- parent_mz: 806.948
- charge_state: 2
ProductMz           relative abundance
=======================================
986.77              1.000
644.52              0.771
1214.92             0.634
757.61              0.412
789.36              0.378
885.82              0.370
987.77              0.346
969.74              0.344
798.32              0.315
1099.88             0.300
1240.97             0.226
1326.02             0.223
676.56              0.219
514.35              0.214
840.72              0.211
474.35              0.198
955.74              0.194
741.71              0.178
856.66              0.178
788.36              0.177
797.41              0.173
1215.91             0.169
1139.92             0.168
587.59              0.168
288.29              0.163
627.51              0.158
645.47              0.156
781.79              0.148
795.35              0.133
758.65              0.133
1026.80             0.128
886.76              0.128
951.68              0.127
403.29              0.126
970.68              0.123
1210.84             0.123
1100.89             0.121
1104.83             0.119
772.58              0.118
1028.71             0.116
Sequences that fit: {"IDGIDITQLGLADLR": "99%"}
PTMs: none
Elemental formula: C70H121N19O24
Intensity explained: 77%
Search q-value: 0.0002
Neutral mass: 1611.881 Da
Stretches of unproven order: I1-I4, L14-R15
Peak identities: [(288.29, "y2"), (403.29, "y3"), (474.35, "y4"), (587.59, "y5"), (644.52, "y6"), (757.61, "y7"), (885.82, "y8"), (986.77, "y9"), (1099.88, "y10"), (1214.92, "y11"), (514.35, "b5"), (627.51, "b6"), (856.66, "b8"), (969.74, "b9"), (1026.80, "b10"), (1139.92, "b11"), (1210.84, "b12"), (1326.02, "b13"), (741.71, "y14-18^2"), (951.68, "b9-18"), (798.32, "p-18^2"), (645.47, "y6+i"), (758.65, "y7+i"), (886.76, "y8+i"), (970.68, "b9+i"), (987.77, "y9+i"), (1100.89, "y10+i"), (1215.91, "y11+i")]

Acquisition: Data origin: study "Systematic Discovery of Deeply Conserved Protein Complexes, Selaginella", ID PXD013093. Sampled organism(s): Selaginella moellendorffii. Conditions of this sample: run type: fraction series; material: green tissue; extract: native protein extract, size exclusion chromatography; fraction: SEC fraction 05. Peptides were produced with trypsin as the protease. MS used: Orbitrap Fusion Lumos. Expect fragment mass errors of up to 0.5 m/z.